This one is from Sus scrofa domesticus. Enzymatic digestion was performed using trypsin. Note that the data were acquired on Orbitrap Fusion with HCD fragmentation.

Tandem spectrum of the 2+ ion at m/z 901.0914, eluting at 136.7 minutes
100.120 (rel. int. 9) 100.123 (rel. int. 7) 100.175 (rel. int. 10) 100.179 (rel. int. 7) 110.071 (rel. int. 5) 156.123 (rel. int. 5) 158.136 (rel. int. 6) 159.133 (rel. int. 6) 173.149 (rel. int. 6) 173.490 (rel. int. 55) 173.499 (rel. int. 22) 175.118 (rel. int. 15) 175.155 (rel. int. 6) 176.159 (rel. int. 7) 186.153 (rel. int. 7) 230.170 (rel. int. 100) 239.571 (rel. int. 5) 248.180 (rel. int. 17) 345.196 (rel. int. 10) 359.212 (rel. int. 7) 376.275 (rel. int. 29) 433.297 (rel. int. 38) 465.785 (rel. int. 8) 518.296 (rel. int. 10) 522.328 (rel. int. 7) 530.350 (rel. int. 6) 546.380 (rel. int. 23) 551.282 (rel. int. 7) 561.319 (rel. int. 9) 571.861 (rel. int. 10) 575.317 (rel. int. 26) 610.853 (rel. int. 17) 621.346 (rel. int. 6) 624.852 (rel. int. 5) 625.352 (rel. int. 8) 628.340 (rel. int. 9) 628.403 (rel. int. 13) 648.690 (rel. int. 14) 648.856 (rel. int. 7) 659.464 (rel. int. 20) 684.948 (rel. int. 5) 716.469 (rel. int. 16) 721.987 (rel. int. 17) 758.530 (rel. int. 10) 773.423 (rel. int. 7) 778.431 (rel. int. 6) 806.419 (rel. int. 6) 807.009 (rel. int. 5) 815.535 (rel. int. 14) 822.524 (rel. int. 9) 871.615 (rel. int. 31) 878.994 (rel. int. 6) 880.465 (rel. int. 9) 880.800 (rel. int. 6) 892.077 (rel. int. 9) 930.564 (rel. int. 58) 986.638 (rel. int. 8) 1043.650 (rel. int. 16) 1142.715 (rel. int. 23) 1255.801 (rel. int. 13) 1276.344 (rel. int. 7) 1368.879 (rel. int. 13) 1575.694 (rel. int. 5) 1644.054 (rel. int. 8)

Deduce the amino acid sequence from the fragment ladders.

Neutral mass 1800.168 Da (precursor m/z 901.0914, 2+).

Stepping through the y ions from the C-terminus, beginning from water plus a proton (19.018):
y1 376.275: +357.257 = K(+229.16)
y2 433.297: +57.022 = G
y3 546.380: +113.083 = L/I
y4 659.464: +113.084 = L/I
y5 758.530: +99.066 = V
y6 871.615: +113.085 = L/I
y7 986.638: +115.023 = D
The whole peptide (MH+) lies 814.54 above the last y ion, matching a gap that this step does not resolve

b series (read from the N-terminus; start 1.007, a proton):
b1 359.212: +358.205 = E with the terminal +229.16
b2 716.469: +357.257 = K(+229.16)
b3 815.535: +99.066 = V
b4 930.564: +115.029 = D
b5 1043.650: +113.086 = L/I
b6 1142.715: +99.065 = V
b7 1255.801: +113.086 = L/I
b8 1368.879: +113.078 = L/I
Subtract the last b ion from the whole peptide (MH+, less water): 414.29 = a gap that fits G + K(+229.16) (order open)

The peptide that matches is (+229.16)-EK(+229.16)VDLVLLGK(+229.16), with a calculated mass of 1800.169 Da. The ladders do not distinguish L from I.

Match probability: 99%
Identified fragments: 230.17 [cleaved tag] | 359.21 [b1] | 376.28 [y1] | 433.30 [y2] | 522.33 [b5++] | 546.38 [y3] | 571.86 [b6++] | 628.40 [b7++] | 659.46 [y4] | 684.95 [b8++] | 716.47 [b2] | 721.99 [y9++] | 758.53 [y5] | 815.54 [b3] | 871.62 [y6] | 892.08 [precursor-H2O++] | 930.56 [b4] | 986.64 [y7] | 1043.65 [b5] | 1142.72 [b6] | 1255.80 [b7] | 1368.88 [b8]